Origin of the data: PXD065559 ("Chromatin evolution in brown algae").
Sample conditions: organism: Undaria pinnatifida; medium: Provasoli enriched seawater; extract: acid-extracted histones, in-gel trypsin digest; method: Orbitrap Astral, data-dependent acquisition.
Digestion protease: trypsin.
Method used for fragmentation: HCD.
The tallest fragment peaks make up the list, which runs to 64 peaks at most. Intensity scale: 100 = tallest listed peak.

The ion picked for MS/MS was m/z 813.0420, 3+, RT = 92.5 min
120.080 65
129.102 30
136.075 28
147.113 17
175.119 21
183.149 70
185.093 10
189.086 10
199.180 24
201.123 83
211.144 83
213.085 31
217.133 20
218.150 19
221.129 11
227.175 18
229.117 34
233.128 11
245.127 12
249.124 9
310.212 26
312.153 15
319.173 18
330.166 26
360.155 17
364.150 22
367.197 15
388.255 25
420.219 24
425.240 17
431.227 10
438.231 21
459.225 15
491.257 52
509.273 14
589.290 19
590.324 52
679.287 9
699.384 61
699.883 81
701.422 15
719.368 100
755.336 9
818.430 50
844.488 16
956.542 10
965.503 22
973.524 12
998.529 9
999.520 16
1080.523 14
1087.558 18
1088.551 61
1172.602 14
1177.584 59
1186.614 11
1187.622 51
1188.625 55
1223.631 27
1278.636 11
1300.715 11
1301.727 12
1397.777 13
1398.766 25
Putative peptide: DITFDYTSTDTPDFVEVATGSR 0.99
Modified residues: none; Chemical formula: C106H157N25O41; Calculated mass: 2436.0969 Da; Error: +3.0 ppm; Explained intensity: 46%; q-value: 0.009; Source protein: Ribulose bisphosphate carboxylase large chain (rbcL, A0A6B7IIP2); Residues the ladder does not order: D1-I2, F4-D10, G20-S21
Annotated peaks:
719.368 → y7+
201.123 → a2+
120.080 → Imm-F
1177.584 → y11+
590.324 → y6+
491.257 → y5+
818.430 → y8+
229.117 → b2+
213.085 → internal-PD
136.075 → Imm-Y
330.166 → b3+
420.219 → y4+
965.503 → y9+
364.150 → internal-TFD
175.119 → y1+
589.290 → y11++
319.173 → y3+
360.155 → internal-PDF
459.225 → b4-H2O+
312.153 → b3-H2O+
1080.523 → y10+
245.127 → y2-NH3+
221.129 → internal-TF-CO
1278.636 → y12+
189.086 → internal-TS
185.093 → internal-PD-CO
249.124 → internal-TF